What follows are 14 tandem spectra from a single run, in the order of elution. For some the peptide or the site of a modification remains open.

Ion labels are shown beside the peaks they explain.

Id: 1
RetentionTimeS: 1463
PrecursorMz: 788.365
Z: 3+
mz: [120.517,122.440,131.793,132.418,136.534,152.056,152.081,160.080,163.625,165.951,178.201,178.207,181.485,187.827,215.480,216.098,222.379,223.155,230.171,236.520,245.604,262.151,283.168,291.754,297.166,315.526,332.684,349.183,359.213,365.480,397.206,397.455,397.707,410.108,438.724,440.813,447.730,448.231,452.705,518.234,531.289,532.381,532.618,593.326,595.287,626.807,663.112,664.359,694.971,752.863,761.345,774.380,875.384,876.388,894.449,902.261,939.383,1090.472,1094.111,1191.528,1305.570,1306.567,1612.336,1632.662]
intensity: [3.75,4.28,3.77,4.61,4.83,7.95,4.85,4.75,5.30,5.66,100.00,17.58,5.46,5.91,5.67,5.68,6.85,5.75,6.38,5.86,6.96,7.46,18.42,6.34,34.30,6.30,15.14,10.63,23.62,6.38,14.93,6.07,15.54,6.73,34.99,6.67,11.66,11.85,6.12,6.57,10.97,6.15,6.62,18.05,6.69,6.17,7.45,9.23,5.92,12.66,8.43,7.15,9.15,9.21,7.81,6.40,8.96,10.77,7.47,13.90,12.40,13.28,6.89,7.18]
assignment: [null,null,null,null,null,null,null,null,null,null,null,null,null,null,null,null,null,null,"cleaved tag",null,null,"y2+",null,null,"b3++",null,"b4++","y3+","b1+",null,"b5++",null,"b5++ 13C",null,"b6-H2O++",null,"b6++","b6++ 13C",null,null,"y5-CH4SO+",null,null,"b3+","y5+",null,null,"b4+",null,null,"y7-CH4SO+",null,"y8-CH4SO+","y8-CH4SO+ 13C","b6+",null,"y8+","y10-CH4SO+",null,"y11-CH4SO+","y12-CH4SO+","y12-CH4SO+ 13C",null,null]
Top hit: (tmt)-EPHAETVNTSQNDDM(ox)VSSR with an M+1 precursor
Probability: 0.99
Modifications: a TMT 6/10/11-plex tag on the N-terminus and oxidation on M15
Elemental formula: C91[13C]4H153N28[15N]O39S
Cleavages seen: 9 of 18
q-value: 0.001
Protein: Protein ELYS (Ahctf1, Q8CJF7)
Measured neutral mass: 2362.073 Da (M+1 peak)

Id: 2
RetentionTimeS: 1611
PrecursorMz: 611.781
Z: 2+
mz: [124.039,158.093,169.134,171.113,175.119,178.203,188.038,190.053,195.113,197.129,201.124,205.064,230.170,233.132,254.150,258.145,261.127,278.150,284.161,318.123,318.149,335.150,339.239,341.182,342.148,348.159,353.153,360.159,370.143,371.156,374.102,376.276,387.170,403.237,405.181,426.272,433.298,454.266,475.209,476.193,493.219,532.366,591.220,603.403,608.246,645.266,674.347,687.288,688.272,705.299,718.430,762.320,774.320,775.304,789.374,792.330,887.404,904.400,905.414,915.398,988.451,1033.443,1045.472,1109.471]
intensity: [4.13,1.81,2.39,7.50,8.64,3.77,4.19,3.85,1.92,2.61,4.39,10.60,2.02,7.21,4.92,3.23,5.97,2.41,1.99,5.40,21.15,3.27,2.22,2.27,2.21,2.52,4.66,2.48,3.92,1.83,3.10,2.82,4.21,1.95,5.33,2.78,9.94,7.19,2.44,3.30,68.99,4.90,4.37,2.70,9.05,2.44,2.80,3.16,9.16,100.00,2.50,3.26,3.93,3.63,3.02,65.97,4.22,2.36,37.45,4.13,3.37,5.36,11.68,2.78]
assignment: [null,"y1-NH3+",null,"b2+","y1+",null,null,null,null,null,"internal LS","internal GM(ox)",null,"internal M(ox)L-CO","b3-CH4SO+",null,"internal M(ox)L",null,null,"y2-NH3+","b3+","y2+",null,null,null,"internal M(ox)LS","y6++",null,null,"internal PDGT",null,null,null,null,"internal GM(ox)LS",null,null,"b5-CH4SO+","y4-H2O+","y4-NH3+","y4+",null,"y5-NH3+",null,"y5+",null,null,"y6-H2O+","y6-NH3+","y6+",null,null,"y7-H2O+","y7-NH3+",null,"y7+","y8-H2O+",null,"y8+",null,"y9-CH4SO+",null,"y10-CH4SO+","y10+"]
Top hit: LGM(ox)LSPDGTC(cam)R
Probability: 0.99
Modifications: oxidation on M3 and carbamidomethylation on C10
Elemental formula: C48H83N15O18S2
Cleavages seen: 9 of 10
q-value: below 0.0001
Protein: Fatty acid synthase (Fasn, P19096)
Measured neutral mass: 1221.547 Da

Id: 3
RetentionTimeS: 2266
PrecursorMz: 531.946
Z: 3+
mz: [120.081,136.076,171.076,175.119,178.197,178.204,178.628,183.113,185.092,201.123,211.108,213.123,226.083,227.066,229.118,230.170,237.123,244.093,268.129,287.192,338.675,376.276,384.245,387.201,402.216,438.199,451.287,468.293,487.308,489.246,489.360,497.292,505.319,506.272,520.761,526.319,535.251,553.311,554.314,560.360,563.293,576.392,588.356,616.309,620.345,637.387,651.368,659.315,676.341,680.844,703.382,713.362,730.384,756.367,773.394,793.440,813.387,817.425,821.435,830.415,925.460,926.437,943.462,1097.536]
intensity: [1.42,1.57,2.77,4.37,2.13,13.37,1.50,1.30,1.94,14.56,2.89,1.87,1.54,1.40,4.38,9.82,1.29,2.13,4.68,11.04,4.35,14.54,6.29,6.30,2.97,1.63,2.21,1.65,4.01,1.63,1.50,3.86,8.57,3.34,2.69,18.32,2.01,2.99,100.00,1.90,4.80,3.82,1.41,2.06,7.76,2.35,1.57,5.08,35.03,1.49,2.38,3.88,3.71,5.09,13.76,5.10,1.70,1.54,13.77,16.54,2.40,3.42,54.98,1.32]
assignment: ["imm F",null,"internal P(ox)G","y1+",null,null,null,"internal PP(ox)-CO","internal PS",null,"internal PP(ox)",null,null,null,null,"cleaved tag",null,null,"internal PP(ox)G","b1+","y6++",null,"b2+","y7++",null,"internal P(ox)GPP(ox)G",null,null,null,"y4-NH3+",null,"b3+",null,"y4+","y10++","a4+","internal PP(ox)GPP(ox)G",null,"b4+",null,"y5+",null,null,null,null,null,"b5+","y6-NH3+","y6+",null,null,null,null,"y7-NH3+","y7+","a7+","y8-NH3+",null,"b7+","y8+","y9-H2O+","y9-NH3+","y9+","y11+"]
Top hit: (tmt)-GPP(ox)GPP(ox)GPP(ox)GPSFR
Probability: 0.75
Measured neutral mass: 1592.816 Da

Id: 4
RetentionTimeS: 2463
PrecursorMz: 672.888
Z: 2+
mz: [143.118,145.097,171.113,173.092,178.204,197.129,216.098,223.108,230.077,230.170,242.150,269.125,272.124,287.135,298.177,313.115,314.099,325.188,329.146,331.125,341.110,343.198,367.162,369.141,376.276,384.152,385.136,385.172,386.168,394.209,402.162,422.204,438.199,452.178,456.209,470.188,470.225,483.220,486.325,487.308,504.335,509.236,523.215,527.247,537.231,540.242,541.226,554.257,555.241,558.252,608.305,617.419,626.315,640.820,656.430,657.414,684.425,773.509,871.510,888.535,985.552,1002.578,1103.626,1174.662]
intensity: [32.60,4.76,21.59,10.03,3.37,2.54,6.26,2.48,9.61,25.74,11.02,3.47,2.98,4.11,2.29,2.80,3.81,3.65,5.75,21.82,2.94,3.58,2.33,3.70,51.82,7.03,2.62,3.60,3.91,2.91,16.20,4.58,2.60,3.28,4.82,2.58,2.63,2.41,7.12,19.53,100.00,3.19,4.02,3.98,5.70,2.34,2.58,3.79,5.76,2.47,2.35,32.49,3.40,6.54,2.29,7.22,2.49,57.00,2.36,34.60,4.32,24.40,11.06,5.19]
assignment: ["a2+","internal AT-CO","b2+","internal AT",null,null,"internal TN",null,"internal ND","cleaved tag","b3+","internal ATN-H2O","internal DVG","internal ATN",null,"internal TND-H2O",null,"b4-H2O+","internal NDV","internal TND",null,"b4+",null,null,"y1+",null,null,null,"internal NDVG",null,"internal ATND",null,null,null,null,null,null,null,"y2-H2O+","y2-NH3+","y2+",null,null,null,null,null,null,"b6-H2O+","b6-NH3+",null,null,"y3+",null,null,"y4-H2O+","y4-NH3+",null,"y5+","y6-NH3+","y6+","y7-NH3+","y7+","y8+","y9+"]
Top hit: GIATNDVGIQK(tmt)
Probability: 0.99
Modifications: a TMT 6/10/11-plex tag on K11
Elemental formula: C55[13C]4H102N15[15N]O19
Cleavages seen: 8 of 10
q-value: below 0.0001
Protein: Electron transfer flavoprotein-ubiquinone oxidoreductase, mitochondrial (Etfdh, Q921G7)
Measured neutral mass: 1343.761 Da

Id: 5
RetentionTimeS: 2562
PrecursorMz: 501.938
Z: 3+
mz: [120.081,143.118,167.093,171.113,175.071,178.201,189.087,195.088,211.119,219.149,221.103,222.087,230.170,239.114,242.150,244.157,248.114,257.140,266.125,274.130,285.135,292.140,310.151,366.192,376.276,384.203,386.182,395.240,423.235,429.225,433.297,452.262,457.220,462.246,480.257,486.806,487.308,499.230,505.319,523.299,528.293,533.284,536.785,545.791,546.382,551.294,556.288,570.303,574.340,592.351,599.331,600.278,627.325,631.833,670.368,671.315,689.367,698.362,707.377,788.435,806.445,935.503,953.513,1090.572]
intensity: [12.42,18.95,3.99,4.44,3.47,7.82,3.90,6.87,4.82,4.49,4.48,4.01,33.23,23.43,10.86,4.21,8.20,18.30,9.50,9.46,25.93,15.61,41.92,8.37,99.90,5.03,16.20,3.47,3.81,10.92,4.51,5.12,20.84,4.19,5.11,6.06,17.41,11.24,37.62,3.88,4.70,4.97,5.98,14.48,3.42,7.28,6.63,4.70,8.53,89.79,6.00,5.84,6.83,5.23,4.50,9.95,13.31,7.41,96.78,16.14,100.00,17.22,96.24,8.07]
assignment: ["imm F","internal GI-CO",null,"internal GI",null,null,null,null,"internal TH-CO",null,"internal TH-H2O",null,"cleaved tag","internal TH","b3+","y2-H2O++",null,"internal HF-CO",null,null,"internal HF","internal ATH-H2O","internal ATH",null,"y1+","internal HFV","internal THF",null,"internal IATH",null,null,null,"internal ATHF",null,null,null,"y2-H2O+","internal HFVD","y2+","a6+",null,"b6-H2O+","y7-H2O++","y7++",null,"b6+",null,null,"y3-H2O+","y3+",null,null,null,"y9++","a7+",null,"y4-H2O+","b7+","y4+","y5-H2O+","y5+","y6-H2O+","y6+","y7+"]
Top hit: AGIATHFVDSEK(tmt)
Probability: 0.99
Modifications: a TMT 6/10/11-plex tag on K12
Elemental formula: C64[13C]4H107N16[15N]O21
Cleavages seen: 8 of 11
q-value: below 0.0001
Protein: 3-hydroxyisobutyryl-CoA hydrolase, mitochondrial (Hibch, Q8QZS1)
Measured neutral mass: 1502.792 Da

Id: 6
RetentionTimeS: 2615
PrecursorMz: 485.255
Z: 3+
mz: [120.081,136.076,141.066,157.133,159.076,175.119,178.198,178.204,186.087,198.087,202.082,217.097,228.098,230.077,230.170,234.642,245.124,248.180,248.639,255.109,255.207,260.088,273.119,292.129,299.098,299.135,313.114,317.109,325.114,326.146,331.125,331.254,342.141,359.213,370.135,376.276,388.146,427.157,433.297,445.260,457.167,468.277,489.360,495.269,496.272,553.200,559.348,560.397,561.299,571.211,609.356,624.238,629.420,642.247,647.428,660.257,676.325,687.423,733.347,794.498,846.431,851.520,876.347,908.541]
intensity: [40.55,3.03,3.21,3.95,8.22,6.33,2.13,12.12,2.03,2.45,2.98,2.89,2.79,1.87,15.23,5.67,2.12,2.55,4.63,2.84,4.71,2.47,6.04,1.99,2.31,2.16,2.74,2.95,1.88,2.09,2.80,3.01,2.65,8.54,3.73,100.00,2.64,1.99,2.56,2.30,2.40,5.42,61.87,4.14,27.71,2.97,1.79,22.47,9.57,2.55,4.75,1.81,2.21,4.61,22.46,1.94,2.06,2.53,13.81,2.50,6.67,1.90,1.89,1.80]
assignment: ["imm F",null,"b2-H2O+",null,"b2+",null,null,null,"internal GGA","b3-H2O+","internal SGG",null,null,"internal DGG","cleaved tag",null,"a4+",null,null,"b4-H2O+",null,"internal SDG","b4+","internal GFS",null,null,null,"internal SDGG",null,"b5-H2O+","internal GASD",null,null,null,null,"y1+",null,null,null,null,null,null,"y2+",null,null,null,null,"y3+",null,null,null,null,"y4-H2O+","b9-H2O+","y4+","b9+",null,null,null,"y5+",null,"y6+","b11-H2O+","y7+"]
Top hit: ASGGASDGGFSAIK(tmt)
Probability: 0.99
Modifications: a TMT 6/10/11-plex tag on K14
Elemental formula: C59[13C]4H101N16[15N]O22
Cleavages seen: 9 of 13
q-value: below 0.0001
Protein: Proline dehydrogenase 1, mitochondrial (Prodh, Q9WU79)
Measured neutral mass: 1452.743 Da

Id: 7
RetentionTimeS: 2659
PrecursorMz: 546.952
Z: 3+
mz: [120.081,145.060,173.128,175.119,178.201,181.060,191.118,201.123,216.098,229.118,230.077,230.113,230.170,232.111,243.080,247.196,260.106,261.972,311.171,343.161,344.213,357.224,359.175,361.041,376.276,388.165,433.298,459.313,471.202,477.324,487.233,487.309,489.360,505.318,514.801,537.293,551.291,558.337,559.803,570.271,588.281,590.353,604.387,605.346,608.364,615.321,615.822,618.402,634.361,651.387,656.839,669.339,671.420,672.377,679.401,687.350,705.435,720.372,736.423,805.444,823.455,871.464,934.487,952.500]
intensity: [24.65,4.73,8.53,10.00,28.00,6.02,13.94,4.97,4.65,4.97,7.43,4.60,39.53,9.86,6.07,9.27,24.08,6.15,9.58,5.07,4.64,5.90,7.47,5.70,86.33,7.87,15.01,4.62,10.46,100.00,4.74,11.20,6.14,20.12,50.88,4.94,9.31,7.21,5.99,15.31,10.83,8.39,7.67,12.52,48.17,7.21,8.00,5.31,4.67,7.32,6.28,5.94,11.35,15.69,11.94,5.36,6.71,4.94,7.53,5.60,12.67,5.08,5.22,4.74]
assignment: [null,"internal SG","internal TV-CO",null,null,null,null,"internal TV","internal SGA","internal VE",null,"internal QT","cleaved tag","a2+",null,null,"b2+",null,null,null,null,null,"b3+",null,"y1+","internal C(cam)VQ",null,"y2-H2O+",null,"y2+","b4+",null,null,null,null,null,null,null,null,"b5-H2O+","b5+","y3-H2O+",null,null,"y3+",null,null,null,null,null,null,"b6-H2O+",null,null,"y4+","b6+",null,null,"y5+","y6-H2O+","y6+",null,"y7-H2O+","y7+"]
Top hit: VC(cam)VQTVESGAMTK(tmt)
Probability: 0.99
Modifications: carbamidomethylation on C2 and a TMT 6/10/11-plex tag on K13
Elemental formula: C65[13C]4H120N17[15N]O23S2
Cleavages seen: 11 of 12
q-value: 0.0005
Protein: Isocitrate dehydrogenase [NADP], mitochondrial (Idh2, P54071)
Measured neutral mass: 1637.834 Da

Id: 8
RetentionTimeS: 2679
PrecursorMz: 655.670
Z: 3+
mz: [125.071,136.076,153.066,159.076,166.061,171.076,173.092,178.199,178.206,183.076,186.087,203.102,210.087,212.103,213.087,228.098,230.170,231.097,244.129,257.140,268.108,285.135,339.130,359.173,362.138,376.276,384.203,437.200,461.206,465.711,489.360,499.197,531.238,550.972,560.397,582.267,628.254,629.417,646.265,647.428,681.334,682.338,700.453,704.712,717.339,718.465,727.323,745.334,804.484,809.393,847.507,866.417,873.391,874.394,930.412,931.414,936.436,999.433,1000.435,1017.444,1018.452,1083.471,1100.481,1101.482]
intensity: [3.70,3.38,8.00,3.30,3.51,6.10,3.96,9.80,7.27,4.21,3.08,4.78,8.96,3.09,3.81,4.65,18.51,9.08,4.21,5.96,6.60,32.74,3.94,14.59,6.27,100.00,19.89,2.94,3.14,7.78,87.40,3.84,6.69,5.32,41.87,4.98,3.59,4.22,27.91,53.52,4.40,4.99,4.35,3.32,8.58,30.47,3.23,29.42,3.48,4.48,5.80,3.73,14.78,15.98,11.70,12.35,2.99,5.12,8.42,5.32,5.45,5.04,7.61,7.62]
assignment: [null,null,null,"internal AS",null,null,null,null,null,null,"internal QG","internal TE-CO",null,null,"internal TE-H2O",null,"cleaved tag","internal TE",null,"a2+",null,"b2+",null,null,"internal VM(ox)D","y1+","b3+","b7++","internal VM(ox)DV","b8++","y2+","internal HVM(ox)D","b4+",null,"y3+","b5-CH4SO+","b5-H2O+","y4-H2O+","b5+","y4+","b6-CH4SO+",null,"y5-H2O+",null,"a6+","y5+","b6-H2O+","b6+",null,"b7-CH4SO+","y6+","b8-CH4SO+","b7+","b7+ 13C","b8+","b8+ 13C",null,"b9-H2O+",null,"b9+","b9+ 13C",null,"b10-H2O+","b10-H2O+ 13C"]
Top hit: FHVM(ox)DVQGSTEASAIK(tmt)
Probability: 0.99
Modifications: oxidation on M4 and a TMT 6/10/11-plex tag on K16
Elemental formula: C82[13C]4H138N21[15N]O28S
Cleavages seen: 14 of 15
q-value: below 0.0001
Protein: Protein disulfide-isomerase A4 (Pdia4, P08003)
Measured neutral mass: 1963.988 Da

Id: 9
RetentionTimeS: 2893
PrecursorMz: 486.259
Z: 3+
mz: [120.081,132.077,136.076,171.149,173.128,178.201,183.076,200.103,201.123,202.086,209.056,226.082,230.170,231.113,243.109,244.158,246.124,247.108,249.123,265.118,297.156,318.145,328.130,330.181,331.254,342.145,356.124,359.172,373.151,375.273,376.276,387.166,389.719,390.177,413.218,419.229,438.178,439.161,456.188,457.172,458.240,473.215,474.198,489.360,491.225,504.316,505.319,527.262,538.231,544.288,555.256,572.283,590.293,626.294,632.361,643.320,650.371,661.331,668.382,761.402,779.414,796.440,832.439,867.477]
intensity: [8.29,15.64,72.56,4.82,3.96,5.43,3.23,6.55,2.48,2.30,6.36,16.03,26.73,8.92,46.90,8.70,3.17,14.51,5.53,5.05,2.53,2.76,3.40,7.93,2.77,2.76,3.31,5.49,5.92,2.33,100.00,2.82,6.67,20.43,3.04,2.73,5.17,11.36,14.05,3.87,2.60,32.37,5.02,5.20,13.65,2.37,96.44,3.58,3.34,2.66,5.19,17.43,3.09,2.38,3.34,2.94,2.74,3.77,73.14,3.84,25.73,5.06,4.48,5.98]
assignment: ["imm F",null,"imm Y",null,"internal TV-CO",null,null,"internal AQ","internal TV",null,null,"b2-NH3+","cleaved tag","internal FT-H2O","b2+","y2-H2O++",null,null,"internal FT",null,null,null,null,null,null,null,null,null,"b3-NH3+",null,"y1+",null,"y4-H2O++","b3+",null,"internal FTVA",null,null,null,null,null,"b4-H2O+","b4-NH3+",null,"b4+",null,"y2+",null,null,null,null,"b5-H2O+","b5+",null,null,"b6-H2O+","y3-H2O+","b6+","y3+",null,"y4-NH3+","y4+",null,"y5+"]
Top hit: NQFTVAQYEK(tmt)
Probability: 0.99
Modifications: a TMT 6/10/11-plex tag on K10
Elemental formula: C63[13C]4H102N15[15N]O20
Cleavages seen: 8 of 9
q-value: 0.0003
Protein: Sulfotransferase 1 family member D1 (Sult1d1, Q3UZZ6)
Measured neutral mass: 1455.755 Da

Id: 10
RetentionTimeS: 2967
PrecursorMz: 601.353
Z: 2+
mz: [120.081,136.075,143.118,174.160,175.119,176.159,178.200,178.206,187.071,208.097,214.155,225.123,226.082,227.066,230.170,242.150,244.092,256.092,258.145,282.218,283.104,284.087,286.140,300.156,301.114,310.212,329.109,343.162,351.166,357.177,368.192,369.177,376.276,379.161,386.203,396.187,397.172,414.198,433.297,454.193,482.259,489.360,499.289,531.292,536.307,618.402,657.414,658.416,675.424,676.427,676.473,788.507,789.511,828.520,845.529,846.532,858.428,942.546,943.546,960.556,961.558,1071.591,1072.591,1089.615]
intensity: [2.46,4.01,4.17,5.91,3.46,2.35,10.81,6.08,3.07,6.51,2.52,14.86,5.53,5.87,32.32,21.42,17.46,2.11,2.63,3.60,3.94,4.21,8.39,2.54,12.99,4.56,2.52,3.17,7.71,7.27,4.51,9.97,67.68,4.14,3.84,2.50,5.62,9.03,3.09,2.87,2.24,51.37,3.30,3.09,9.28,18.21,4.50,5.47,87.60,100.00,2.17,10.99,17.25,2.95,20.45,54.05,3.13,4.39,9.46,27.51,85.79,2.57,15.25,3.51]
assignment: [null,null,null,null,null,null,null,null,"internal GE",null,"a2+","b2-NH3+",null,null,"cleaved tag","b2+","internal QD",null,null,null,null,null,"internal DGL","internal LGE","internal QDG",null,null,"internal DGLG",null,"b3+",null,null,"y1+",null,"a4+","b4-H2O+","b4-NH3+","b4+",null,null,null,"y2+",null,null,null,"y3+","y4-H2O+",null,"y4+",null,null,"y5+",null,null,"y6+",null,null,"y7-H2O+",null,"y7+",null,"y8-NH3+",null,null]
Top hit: IQDGLGELK(tmt)
Probability: 0.99
Modifications: a TMT 6/10/11-plex tag on K9
Elemental formula: C50[13C]4H93N12[15N]O17
Cleavages seen: 7 of 8
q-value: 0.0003
Protein: Cullin-1 (Cul1, Q9WTX6)
Measured neutral mass: 1200.691 Da

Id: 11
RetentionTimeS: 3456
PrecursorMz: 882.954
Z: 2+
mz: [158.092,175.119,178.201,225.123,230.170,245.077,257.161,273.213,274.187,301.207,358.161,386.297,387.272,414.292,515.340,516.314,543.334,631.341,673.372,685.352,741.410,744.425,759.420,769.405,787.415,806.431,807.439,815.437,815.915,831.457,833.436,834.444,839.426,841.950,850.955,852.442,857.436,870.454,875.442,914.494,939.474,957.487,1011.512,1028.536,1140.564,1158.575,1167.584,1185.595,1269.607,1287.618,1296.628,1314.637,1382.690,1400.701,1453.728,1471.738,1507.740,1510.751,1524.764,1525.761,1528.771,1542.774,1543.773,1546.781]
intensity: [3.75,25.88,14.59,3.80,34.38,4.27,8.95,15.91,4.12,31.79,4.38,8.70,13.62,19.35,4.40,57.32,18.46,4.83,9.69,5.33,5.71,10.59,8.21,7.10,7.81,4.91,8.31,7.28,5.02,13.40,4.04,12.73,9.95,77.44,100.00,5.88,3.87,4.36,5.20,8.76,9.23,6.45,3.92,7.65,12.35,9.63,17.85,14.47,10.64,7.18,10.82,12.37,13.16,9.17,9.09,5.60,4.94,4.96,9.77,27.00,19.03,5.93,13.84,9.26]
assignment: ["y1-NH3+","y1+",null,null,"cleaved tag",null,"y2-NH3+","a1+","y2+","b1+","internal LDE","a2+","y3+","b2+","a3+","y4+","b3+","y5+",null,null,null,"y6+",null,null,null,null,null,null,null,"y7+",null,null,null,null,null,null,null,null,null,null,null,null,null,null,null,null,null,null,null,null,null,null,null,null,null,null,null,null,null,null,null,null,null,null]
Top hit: (tmt)-ALENNM(diox)SLDEIVR
Probability: 0.85
Modifications: a TMT 6/10/11-plex tag on the N-terminus and dioxidation on M6
Elemental formula: C70[13C]4H126N19[15N]O27S
Cleavages seen: 10 of 12
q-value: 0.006
Protein: Carbamoyl-phosphate synthase [ammonia], mitochondrial (Cps1, Q8C196)
Measured neutral mass: 1763.893 Da

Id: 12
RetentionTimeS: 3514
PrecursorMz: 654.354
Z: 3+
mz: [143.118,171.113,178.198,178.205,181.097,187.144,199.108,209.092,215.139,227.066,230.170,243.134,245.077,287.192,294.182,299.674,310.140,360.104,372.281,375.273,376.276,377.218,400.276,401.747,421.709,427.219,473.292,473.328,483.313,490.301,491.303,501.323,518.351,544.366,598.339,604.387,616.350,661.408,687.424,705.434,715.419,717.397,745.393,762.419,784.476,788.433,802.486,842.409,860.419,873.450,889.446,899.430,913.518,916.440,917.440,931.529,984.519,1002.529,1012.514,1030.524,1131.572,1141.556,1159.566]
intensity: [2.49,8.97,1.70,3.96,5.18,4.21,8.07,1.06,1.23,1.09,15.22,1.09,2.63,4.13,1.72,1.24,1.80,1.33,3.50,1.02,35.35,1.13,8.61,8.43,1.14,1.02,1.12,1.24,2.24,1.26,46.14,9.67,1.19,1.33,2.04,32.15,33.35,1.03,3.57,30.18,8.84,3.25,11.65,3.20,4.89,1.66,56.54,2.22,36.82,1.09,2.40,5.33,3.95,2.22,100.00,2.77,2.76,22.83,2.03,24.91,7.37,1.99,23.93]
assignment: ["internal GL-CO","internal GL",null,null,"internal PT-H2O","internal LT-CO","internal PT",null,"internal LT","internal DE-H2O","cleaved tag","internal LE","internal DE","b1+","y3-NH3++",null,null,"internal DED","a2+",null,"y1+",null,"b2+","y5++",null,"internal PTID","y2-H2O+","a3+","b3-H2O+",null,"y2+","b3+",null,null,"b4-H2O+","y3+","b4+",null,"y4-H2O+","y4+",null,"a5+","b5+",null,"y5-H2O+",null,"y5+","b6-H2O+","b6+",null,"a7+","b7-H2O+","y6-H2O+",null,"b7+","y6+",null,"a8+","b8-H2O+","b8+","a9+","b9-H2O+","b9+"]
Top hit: (tmt)-GLTDEDGLEPTIDK(tmt)
Probability: 0.99
Modifications: a TMT 6/10/11-plex tag on the N-terminus and a TMT 6/10/11-plex tag on K14
Elemental formula: C79[13C]8H143N17[15N]2O31
Cleavages seen: 13 of 13
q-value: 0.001
Protein: Inter-alpha-trypsin inhibitor heavy chain H1 (Itih1, Q61702)
Measured neutral mass: 1960.040 Da

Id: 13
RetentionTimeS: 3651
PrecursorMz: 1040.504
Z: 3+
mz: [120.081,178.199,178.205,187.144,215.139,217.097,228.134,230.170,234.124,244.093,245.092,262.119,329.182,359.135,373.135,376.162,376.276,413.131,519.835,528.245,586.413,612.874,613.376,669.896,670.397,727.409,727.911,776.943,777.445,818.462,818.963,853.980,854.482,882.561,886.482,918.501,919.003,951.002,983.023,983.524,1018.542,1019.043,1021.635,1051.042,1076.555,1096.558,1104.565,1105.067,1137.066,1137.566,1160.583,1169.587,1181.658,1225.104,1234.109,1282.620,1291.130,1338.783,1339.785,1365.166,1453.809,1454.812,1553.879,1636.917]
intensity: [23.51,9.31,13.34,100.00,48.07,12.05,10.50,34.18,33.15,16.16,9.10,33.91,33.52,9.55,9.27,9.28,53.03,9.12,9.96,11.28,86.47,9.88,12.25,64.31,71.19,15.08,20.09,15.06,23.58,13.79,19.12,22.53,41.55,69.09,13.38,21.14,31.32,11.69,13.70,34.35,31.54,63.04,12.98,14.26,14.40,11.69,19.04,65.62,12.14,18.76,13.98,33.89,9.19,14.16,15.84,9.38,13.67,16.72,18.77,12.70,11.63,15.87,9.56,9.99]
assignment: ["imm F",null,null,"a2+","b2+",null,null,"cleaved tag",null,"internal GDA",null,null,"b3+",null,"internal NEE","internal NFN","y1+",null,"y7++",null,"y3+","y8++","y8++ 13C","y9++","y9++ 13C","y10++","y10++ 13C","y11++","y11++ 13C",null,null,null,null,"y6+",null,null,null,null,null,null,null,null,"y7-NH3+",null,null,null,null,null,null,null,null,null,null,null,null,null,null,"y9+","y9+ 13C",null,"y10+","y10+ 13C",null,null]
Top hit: TLNFNEEGDAEEAM(ox)VDNWRPAQPLK(tmt)
Probability: 0.90
Modifications: oxidation on M14 and a TMT 6/10/11-plex tag on K25
Elemental formula: C132[13C]4H208N35[15N]O46S
Cleavages seen: 10 of 24
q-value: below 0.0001
Protein: Carbonic anhydrase 2 (Ca2, P00920)
Measured neutral mass: 3118.490 Da

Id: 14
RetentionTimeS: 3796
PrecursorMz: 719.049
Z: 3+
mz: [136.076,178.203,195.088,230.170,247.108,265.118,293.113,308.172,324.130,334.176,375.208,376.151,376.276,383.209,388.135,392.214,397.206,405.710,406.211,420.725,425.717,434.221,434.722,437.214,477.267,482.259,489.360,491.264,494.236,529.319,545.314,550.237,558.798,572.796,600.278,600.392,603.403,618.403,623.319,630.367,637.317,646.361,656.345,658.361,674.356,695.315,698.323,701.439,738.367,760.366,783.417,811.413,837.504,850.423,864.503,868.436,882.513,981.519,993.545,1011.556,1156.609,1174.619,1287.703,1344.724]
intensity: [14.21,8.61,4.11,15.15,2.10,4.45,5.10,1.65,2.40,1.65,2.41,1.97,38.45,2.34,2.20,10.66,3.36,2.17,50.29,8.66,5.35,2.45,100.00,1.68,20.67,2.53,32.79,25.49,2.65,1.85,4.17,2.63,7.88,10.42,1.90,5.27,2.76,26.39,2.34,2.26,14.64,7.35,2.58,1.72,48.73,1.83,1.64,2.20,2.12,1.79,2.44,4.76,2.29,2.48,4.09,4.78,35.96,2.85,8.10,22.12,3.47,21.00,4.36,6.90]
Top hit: no reliable match
Measured neutral mass: 2154.125 Da

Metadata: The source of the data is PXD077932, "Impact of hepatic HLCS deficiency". The sample is from Mus musculus. Recorded for this sample: run type: fraction series; material: liver; genotype: Hlcs floxed; time: 24 h fasted; tmt mix: eGFP-injected control and iCre-injected Hlcs liver knockout; fraction: 20. Proteins were cut into peptides with trypsin. Data were collected with HCD fragmentation on Orbitrap Fusion Lumos.